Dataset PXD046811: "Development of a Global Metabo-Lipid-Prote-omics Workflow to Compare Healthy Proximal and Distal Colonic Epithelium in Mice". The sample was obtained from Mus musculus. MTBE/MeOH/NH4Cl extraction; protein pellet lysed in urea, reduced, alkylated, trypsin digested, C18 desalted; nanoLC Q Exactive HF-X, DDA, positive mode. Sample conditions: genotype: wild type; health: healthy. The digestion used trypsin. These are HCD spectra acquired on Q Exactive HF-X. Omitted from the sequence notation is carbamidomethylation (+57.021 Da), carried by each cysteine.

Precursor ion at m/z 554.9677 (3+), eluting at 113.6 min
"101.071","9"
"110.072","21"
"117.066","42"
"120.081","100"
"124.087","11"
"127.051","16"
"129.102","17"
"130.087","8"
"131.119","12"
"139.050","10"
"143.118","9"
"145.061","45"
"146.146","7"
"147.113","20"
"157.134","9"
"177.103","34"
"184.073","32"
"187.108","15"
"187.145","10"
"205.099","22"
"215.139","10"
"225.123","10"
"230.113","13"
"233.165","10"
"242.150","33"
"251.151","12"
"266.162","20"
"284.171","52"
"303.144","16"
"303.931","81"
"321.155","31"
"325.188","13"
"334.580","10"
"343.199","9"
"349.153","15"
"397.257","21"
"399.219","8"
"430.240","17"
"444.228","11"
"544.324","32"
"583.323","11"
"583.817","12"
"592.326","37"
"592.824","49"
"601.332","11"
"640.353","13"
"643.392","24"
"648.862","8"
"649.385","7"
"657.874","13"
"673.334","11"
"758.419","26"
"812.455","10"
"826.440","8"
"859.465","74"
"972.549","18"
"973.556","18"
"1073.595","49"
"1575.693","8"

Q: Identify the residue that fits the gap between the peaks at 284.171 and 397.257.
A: The two peaks differ by 113.086; this matches leucine or isoleucine (L/I), residue mass 113.084.

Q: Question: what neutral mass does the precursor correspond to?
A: (m/z − 1.00728) × 3 = 1661.881 Da.

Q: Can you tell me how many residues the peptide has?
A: Peptide length = 15 residues.

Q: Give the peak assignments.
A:
101.071 → imm(Q)
110.072 → imm(H)
117.066 → a2+
120.081 → imm(F)
127.051 → b2-H2O+
129.102 → y1-H2O+
130.087 → y1-NH3+
145.061 → b2+
147.113 → y1+
177.103 → internal GF-CO
184.073 → b3-H2O+
187.145 → internal TL-CO
205.099 → internal GF
215.139 → internal TL
230.113 → internal QT
242.150 → internal IQ
251.151 → internal IH
266.162 → y2-H2O+
284.171 → y2+
321.155 → a4+
325.188 → internal IQT-H2O
343.199 → internal IQT
349.153 → b4+
397.257 → y3+
430.240 → y7++
444.228 → b5-H2O+
544.324 → y4+
592.326 → y10-H2O++
592.824 → y10-NH3++
601.332 → y10++
643.392 → y5+
657.874 → y11++
673.334 → b7-H2O+
758.419 → y6+
859.465 → y7+
972.549 → y8+
973.556 → y8+ isotope
1073.595 → y9+

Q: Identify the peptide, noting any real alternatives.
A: GSGFIQTLTDVFIHK
ID confidence: high

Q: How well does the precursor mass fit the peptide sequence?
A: Calculation gives m/z 554.9665, hence an error of +2.1 ppm.